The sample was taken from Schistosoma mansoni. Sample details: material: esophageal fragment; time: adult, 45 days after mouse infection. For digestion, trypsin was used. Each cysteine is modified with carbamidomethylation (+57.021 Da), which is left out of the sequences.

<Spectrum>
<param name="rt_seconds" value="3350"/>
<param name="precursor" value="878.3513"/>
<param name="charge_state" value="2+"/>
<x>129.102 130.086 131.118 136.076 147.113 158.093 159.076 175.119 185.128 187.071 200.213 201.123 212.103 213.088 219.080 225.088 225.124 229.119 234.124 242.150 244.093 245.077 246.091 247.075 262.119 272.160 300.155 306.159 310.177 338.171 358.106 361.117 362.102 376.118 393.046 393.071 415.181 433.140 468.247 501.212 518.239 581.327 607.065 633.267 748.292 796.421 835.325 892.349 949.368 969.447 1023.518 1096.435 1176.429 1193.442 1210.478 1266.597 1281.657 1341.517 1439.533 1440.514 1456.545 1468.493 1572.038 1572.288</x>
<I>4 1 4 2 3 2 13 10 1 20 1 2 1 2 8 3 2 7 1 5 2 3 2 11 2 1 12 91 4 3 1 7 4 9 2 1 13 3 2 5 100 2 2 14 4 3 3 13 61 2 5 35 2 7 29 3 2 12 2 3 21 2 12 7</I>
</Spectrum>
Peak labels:
* 158.09 = y_1-NH3
* 159.08 = a_2
* 175.12 = y_1
* 185.13 = internal-AI
* 187.07 = b_2
* 201.12 = internal-ID-CO
* 213.09 = internal-DP
* 219.08 = internal-DM-CO
* 229.12 = internal-ID
* 234.12 = internal-NF-CO
* 246.09 = internal-MN
* 247.08 = internal-DM
* 262.12 = internal-NF
* 272.16 = a_3
* 300.16 = b_3
* 306.16 = y_2
* 361.12 = internal-DMN
* 415.18 = b_4
* 501.21 = y_4-NH3
* 518.24 = y_4
* 633.27 = y_5
* 748.29 = y_6
* 835.33 = y_7
* 892.35 = y_8
* 949.37 = y_9
* 1096.44 = y_10
* 1193.44 = y_11-NH3
* 1210.48 = y_11
* 1341.52 = y_12
* 1439.53 = y_13-NH3
* 1456.55 = y_13
Top hit: DAIDMNFGGSDDPDMR (confidence 0.99)
Mods: none; Calculated mass: 1754.6876 Da; Precursor mass error: +0.3 ppm; Intensity explained: 83%; Bond coverage: 13 of 15; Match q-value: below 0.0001; Observed mass: 1754.688 Da; Order not fixed by the main ion series: D1-A2, P13-D14